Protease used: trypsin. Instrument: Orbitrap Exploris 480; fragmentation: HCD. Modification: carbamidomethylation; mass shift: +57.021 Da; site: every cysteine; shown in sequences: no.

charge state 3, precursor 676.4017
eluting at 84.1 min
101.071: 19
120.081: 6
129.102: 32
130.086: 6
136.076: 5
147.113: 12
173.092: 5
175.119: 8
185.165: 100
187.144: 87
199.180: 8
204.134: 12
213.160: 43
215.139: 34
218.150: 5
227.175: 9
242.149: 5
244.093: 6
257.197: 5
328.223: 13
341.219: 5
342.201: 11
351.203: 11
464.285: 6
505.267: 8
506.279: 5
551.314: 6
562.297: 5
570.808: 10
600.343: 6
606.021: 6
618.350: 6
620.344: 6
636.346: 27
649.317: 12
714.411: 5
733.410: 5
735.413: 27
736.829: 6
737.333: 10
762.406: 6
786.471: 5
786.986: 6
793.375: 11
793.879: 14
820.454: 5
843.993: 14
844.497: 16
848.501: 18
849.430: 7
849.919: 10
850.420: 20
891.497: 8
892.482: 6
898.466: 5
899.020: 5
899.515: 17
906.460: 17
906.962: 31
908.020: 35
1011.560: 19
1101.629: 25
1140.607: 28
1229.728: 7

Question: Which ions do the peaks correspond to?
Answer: [(101.07, "imm(Q)"), (120.08, "imm(F)"), (129.10, "y1-H2O"), (130.09, "y1-NH3"), (147.11, "y1"), (185.17, "a2"), (204.13, "y2"), (213.16, "b2"), (341.22, "b3"), (351.20, "y3"), (464.29, "y4"), (551.31, "y10^2"), (786.47, "y14^2"), (820.45, "y7"), (843.99, "y15^2"), (844.50, "y15^2 iso1"), (891.50, "y8"), (899.02, "y16-H2O^2"), (899.52, "y16-NH3^2"), (908.02, "y16^2"), (1101.63, "y10"), (1229.73, "y11")]

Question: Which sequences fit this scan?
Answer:
- VIQDTIKKPLANEILFGK (prob. 0.99)
Further peaks fit a co-eluting peptide: LVEYLVGEFKR/2 at m/z 676.88, with y1 175.12, b3 342.20, b4 505.27, b5 618.35, y5 636.35, y6 735.41, y7 848.50, y8 1011.56, y9 1140.61